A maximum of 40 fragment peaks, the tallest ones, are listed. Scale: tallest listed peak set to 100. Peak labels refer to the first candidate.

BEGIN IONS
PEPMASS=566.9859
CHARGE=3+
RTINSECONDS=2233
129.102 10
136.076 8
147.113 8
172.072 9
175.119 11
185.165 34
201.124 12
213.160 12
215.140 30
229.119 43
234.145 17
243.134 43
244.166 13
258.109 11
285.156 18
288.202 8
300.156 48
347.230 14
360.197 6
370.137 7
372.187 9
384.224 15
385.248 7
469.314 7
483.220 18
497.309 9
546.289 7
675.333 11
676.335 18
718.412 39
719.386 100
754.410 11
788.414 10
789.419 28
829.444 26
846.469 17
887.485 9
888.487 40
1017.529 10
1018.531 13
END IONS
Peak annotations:
147.113	y(1) +K
234.145	y(2) +S
347.230	y(3) +L
718.412	y(7)
846.469	y(8) +Q
213.160	b(2) +VI
384.224	b(4) +NG
497.309	b(5) +I
754.410	b(7) +QE
129.102	y(1)-H2O
829.444	y(8)-NH3
185.165	a(2)
469.314	a(5)
285.156	internal-ING
372.187	internal-VQGS
First choice: VINGIQEVQGSNILSK, 99%
Molecular formula: C73H127N21O25
Precursor error: +2.7 ppm
Matched intensity: 32%
Cleavages seen: 9 of 15
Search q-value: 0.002
Termini: one end was not made by the enzyme
Order not fixed by the main ion series: V1-I2, N3-G4, Q6-E7, G10-I13

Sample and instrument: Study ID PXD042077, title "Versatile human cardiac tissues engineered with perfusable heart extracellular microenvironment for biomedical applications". Species sampled: Sus scrofa domesticus. Decellularized porcine heart extracellular matrix (HEM) hydrogel, used as a scaffold for engineered human cardiac tissues, was profiled by bottom-up proteomics. The design tests reproducibility across production batches from one donor (A#1–A#3) and across different donor hearts (A, B, C). Conditions of this sample: material: decellularized heart extracellular matrix hydrogel. Digestion enzyme: trypsin. The measurements used Q Exactive HF as the mass spectrometer and HCD for fragmentation.